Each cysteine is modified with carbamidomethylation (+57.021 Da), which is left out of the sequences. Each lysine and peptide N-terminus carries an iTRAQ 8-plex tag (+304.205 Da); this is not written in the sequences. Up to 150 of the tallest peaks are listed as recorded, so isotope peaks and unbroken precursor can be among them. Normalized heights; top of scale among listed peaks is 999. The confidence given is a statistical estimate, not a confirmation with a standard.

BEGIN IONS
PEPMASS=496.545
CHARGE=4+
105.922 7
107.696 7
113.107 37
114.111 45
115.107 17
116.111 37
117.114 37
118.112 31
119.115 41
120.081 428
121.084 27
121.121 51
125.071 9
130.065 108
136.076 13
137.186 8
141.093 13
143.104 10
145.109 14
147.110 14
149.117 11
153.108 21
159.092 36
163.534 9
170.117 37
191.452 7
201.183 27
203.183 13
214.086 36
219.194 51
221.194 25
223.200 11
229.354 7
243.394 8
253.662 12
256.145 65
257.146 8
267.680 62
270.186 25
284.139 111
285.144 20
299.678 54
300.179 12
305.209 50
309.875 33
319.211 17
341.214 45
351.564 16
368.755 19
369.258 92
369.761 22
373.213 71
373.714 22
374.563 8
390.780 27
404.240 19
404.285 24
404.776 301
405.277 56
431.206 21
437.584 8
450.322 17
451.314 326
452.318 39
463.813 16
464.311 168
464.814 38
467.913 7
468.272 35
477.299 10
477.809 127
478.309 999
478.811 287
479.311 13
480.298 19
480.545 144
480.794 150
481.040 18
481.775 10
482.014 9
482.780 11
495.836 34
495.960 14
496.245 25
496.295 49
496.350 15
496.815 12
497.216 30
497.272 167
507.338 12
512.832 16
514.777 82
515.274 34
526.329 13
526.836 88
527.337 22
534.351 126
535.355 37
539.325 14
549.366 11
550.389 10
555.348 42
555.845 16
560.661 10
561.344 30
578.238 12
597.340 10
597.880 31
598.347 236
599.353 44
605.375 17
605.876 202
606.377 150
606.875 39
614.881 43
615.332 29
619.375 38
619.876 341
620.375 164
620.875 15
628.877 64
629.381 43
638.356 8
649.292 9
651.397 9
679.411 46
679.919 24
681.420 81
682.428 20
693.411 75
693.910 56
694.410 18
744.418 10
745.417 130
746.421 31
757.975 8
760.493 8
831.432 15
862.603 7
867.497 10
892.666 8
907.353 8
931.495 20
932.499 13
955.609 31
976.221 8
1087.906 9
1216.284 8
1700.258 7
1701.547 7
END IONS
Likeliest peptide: KAFPWFM[Oxidation]K [0.99]
Mods: oxidation on M7 | Formula: C75[13C]21H147N20[15N]3O19S | Intensity explained: 63% | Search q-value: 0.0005 | Species: Phaeodactylum tricornutum | Order taken from the database: none
Fragment ions: 113.107: reporter, 114.111: reporter, 115.107: reporter, 116.111: reporter, 117.114: reporter, 118.112: reporter, 119.115: reporter, 121.121: reporter, 159.092: immonium W, 256.145: int PW-CO, 257.146: int PW-CO 13C, 267.680: y2-CH4SO++, 284.139: int PW, 285.144: int PW 13C, 299.678: y2++, 300.179: y2++ 13C, 305.209: intact tag, 341.214: y3-CH4SO++, 369.258: b1++, 369.761: b1++ 13C, 373.213: y3++, 373.714: y3++ 13C, 404.776: b2++, 405.277: b2++ 13C, 431.206: int FPW, 451.314: y1+, 452.318: y1+ 13C, 478.309: b3++, 478.811: b3++ 13C, 479.311: b3++ 13C2, 480.545: prec-CH4SO++++, 480.794: prec-CH4SO++++ 13C, 481.040: prec-CH4SO++++ 13C2, 482.780: y5-CH4SO++, 514.777: y5++, 515.274: y5++ 13C, 526.836: b4++, 527.337: b4++ 13C, 534.351: y2-CH4SO+, 535.355: y2-CH4SO+ 13C, 578.238: int PWFM[Oxidation], 598.347: y2+, 599.353: y2+ 13C, 619.876: b5++, 620.375: b5++ 13C, 620.875: b5++ 13C2, 681.420: y3-CH4SO+, 682.428: y3-CH4SO+ 13C, 693.411: b6++, 693.910: b6++ 13C, 694.410: b6++ 13C2, 745.417: y3+, 746.421: y3+ 13C, 867.497: y4-CH4SO+, 931.495: y4+, 932.499: y4+ 13C, 955.609: b3+

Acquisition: Sample: Phaeodactylum tricornutum. Conditions of this sample: material: cells. The protein sample was treated with trypsin for digestion. Spectrometer: LTQ Orbitrap Velos.